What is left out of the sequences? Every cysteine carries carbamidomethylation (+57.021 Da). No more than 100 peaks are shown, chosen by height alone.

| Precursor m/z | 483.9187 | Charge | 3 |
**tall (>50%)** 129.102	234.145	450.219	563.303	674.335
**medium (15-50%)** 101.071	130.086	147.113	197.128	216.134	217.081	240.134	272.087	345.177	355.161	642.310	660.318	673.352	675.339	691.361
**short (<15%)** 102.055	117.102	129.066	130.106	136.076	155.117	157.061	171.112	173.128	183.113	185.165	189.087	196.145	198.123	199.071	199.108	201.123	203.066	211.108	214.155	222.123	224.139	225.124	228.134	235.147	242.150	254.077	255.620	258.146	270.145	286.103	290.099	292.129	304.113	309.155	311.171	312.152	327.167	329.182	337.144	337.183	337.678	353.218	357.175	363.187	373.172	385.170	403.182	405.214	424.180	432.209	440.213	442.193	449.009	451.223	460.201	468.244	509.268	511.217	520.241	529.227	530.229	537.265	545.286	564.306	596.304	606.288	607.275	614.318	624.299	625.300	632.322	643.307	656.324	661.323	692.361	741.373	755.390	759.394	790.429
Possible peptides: {"EKDSSLVQLSESK": "firm, 99%"}
Mods: none
Elemental formula: C60H104N16O25
Error: -1.1 ppm
Backbone bonds with an ion: 10 of 12
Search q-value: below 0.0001
Residues whose order the peaks leave open: E1-K2, S5-L6
Assignments: 147.113 -> y1, 234.145 -> y2, 363.187 -> y3, 450.219 -> y4, 563.303 -> y5, 691.361 -> y6, 790.429 -> y7, 258.146 -> b2, 373.172 -> b3, 460.201 -> b4, 660.318 -> b6, 759.394 -> b7, 129.102 -> y1-H2O, 130.086 -> y1-NH3, 216.134 -> y2-H2O, 432.209 -> y4-H2O, 673.352 -> y6-H2O, 674.335 -> y6-NH3, 337.183 -> y6-H2O++, 240.134 -> b2-H2O, 355.161 -> b3-H2O, 442.193 -> b4-H2O, 529.227 -> b5-H2O, 642.310 -> b6-H2O, 741.373 -> b7-H2O, 102.055 -> a1, 345.177 -> a3, 632.322 -> a6, 173.128 -> internal-SL-CO, 183.113 -> internal-SL-H2O, 189.087 -> internal-SE-CO, 199.071 -> internal-SE-H2O, 201.123 -> internal-SL, 203.066 -> internal-DS, 214.155 -> internal-QL-CO, 217.081 -> internal-SE, 228.134 -> internal-VQ, 242.150 -> internal-QL, 272.087 -> internal-DSS-H2O, 286.103 -> internal-SES-H2O, 290.099 -> internal-DSS, 304.113 -> internal-SES, 311.171 -> internal-QLS-H2O, 329.182 -> internal-QLS, 403.182 -> internal-DSSL, 101.071 -> Q immonium, 130.106 -> y1-H2O isotope, 235.147 -> y2 isotope, 451.223 -> y4 isotope, 530.229 -> b5-H2O isotope, 564.306 -> y5 isotope, 661.323 -> b6 isotope, 675.339 -> y6-NH3 isotope, 692.361 -> y6 isotope

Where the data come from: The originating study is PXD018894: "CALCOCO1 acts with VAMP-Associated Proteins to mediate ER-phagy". Organism(s): Homo sapiens. For digestion, trypsin was used. Precursors were fragmented using HCD; instrument: Q Exactive.